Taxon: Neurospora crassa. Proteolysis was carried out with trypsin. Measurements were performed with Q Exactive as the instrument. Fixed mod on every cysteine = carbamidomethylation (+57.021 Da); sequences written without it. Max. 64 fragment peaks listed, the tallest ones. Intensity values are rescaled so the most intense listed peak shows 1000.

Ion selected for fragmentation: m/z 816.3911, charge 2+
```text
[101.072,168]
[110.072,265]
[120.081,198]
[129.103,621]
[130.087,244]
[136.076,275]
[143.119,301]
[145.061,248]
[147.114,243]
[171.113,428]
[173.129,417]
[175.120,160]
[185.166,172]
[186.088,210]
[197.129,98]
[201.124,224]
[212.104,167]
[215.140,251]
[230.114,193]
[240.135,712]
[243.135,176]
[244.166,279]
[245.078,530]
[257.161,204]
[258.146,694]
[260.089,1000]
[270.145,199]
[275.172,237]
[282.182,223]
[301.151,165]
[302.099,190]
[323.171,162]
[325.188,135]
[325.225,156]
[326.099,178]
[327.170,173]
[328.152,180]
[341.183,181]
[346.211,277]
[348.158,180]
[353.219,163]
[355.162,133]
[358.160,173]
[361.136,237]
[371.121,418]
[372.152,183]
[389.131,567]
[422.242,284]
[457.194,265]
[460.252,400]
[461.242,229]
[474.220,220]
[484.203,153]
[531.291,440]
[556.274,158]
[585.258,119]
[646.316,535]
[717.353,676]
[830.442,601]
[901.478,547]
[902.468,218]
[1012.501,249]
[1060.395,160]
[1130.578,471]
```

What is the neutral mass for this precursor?
Subtract 1.00728 from the m/z and multiply the result by 2: 1630.768 Da.

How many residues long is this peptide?
Its length is 16 residues.

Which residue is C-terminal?
The residue is lysine (K).

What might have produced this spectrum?
SGDELTQALADANAQK, 0.90

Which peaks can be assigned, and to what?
{"y1": 147.114, "y2": 275.172, "y3": 346.211, "y4": 460.252, "y5": 531.291, "y6": 646.316, "y7": 717.353, "y8": 830.442, "y9": 901.478, "y11": 1130.578, "b2": 145.061, "b3": 260.089, "b4": 389.131, "y1-H2O": 129.103, "y1-NH3": 130.087, "y2-H2O": 257.161, "y2-NH3": 258.146, "y10-NH3": 1012.501, "b4-H2O": 371.121, "b5-H2O": 484.203, "b6-H2O": 585.258, "a4": 361.136, "internal-AN": 186.088, "internal-LT-H2O": 197.129, "internal-TQ-H2O": 212.104, "internal-LT": 215.140, "internal-TQ": 230.114, "internal-EL": 243.135, "internal-DE": 245.078, "internal-TQA": 301.151, "internal-GDE": 302.099, "internal-DEL": 358.160, "internal-ADAN": 372.152, "imm Q": 101.072}